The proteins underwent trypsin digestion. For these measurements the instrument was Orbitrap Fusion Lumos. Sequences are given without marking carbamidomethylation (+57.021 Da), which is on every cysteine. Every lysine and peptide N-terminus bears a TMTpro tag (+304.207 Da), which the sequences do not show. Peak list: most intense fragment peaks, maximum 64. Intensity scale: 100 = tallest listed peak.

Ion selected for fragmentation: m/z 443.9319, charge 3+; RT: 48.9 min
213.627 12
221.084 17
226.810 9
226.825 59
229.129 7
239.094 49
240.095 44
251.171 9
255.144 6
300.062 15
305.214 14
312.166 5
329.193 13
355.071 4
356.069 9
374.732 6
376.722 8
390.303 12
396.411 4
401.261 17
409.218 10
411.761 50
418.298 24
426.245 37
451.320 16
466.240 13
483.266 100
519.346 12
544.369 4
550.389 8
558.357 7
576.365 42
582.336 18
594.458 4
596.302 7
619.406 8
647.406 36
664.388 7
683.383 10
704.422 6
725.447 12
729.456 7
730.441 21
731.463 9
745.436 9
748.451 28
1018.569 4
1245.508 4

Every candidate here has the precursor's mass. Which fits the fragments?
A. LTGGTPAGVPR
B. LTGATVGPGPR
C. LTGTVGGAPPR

Option B. Matching b and y ions: 3 for A, 11 for B and 3 for C.

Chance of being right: 99%
Peak assignments:
- 329.19: y3 +GPR
- 426.25: y4 +P
- 213.63: y4++
- 483.27: y5 +G
- 582.34: y6 +V
- 683.38: y7 +T
- 418.30: b1 +L
- 519.35: b2 +T
- 576.37: b3 +G
- 647.41: b4 +A
- 748.45: b5 +T
- 255.14: y2-NH3
- 312.17: y3-NH3
- 409.22: y4-NH3
- 466.24: y5-NH3
- 558.36: b3-H2O
- 730.44: b5-H2O
- 390.30: a1
- 619.41: a4
- 305.21: whole tag